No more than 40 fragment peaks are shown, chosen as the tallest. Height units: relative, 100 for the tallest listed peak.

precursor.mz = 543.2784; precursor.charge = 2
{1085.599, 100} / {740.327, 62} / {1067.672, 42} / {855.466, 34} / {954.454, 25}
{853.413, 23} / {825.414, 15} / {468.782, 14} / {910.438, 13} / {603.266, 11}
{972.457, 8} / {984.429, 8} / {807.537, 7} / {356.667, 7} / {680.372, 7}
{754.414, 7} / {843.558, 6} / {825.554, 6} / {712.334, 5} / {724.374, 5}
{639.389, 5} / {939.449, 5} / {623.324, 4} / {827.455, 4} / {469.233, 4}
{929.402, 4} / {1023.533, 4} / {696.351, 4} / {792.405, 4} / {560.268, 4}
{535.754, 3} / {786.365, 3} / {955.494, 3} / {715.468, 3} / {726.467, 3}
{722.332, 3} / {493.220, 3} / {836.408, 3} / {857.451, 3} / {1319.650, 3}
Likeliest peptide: TETDRHITL (very strong, 99%)
Molecular formula: C45H76N14O17
Theoretical neutral mass: 1084.5513 Da
Mass error: -8.3 ppm
Protein: Allergin-1 (MILR1, Q7Z6M3)
Location: 137-145
Residues whose order the peaks leave open: T1-E2
Matched peaks: y5+ (639.389), y6+ (754.414), y7+ (855.466), b5+ (603.266), b6+ (740.327), b7+ (853.413), b8+ (954.454), a6+ (712.334), a7+ (825.414)

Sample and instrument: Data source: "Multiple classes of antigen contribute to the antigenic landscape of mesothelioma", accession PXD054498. Sampled organism(s): Homo sapiens. Pleural effusion cells lysed; HLA class I complexes immunoprecipitated with W6/32 on Protein A resin, eluted with 10% acetic acid, filtered through a 5 kDa cutoff; Evosep One Whisper 20 SPD, timsTOF Pro 2 DDA with iRT peptides. Which protease was used? None; the peptides were measured undigested. Data acquired on Bruker Daltonics timsTOF series.